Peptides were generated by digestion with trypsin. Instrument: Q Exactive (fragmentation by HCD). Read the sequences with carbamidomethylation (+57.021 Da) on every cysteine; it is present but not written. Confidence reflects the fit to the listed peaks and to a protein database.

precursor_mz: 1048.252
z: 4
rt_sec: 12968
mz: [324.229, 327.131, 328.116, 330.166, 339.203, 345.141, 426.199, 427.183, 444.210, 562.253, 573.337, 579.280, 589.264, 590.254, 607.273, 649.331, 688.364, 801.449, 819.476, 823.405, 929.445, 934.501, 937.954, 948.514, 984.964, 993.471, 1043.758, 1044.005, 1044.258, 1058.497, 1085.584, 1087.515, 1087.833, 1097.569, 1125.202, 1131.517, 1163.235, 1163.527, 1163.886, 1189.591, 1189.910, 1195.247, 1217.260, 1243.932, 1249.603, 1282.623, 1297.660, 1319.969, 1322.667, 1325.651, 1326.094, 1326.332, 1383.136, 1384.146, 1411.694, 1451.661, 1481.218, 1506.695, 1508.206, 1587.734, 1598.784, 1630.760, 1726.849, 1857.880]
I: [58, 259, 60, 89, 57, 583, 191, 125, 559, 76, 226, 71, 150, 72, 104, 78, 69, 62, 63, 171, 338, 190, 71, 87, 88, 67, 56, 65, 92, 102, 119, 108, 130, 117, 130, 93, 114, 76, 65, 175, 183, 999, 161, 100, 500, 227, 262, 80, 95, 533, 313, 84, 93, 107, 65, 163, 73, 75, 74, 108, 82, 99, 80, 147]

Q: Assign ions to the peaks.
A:
y6	573.337
y7	688.364
y8	801.449
y9	948.514
y10	1085.584
y12	1297.660
y12++	649.331
y13	1411.694
y15++	823.405
y17	1857.880
y17++	929.445
y18++	993.471
y24++	1383.136
y25++	1451.661
y26++	1508.206
y28+++	1058.497
y29++	1630.760
y29+++	1087.515
y30+++	1125.202
y32+++	1195.247
y33+++	1249.603
y34+++	1282.623
y35+++	1325.651
b3	345.141
b4	444.210
b5	607.273
y18-NH3++	984.964
b3-H2O	327.131
b3-NH3	328.116
b4-H2O	426.199
b4-NH3	427.183
b5-H2O	589.264
b5-NH3	590.254
a5	579.280
prec-H2O++++	1043.758
prec-NH3++++	1044.005
PIL internal	324.229
TEV internal	330.166
prec-NH3++++ isotope	1044.258

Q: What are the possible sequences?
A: NTEVYPILSSALHDPQYFEQPDSFNPDHFLDANGALK, very high

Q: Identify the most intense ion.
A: At m/z 1195.247 the ion is y32+++, which denotes the last 32 residues (PILSSALHDPQYFEQPDSFNPDHFLDANGALK), charge 3+.